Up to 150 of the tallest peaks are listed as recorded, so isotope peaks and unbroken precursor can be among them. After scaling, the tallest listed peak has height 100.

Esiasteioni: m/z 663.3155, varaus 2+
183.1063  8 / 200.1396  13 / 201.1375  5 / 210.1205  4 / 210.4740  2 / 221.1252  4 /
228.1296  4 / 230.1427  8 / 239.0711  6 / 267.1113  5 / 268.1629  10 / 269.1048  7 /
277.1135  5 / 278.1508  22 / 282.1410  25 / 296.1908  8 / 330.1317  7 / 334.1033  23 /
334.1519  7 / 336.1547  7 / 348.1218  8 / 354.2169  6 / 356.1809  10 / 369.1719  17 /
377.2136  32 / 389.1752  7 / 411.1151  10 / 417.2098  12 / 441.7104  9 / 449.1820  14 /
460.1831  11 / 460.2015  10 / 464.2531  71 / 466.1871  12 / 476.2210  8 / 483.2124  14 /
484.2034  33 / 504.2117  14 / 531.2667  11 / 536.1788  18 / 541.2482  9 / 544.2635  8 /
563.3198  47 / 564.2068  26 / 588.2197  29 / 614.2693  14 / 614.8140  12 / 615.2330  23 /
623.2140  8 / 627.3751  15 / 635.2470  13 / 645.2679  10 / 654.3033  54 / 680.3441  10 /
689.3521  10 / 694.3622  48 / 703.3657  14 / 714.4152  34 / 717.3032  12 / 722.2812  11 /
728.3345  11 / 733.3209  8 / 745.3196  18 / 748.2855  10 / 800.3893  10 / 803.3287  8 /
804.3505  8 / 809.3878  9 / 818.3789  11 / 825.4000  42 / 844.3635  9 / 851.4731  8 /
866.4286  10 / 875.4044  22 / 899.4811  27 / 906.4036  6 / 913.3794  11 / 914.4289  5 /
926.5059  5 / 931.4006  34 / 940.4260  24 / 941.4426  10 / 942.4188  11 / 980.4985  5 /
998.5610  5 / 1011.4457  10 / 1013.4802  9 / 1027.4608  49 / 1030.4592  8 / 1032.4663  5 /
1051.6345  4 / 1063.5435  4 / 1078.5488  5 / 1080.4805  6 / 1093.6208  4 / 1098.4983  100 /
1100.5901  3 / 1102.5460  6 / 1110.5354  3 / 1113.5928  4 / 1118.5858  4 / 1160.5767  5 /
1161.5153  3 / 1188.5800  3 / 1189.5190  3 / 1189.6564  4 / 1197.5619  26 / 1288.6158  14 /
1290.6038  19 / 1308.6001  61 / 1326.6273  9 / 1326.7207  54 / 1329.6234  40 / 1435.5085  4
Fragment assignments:
y2 +MK: 278.15
y3 +V: 377.21
y4 +S: 464.25
y5 +V: 563.32
y6 +M: 694.36
y7 +M: 825.40
y8 +D: 940.43
y9 +S: 1027.46
y10 +A: 1098.50
y11 +V: 1197.56
b2 +QV: 228.13
y10-H2O: 1080.48
b2-H2O: 210.12
b3-NH3: 282.14
b4-NH3: 369.17
b5-H2O: 483.21
b5-NH3: 484.20
b6-NH3: 615.23
b8-H2O: 844.36
b9-H2O: 931.40
b10-H2O: 1030.46
b11-H2O: 1161.52
a2: 200.14
prec-H2O²⁺: 654.30
internal-SDM: 334.10
Proposed peptide: QVASDMMVSVMK
How sure: 99%
Modified residues: none
Molecular formula: C54H96N14O18S3
Bonds covered: 10 of 11
Observed mass: 1324.616 Da
Termini: one end was not made by the enzyme
Stretches of unproven order: M11-K12

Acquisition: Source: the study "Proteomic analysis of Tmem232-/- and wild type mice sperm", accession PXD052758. Sample species: Mus musculus. Sample conditions: material: sperm from caudal epididymis; time: 8 weeks old; multiplexed genotypes: Tmem232 knockout and wild type. Proteolysis was carried out with trypsin. MS instrument: timsTOF Pro. Peaks come from MaxQuant's processed lists, in which most multiply charged fragments are given as 1+.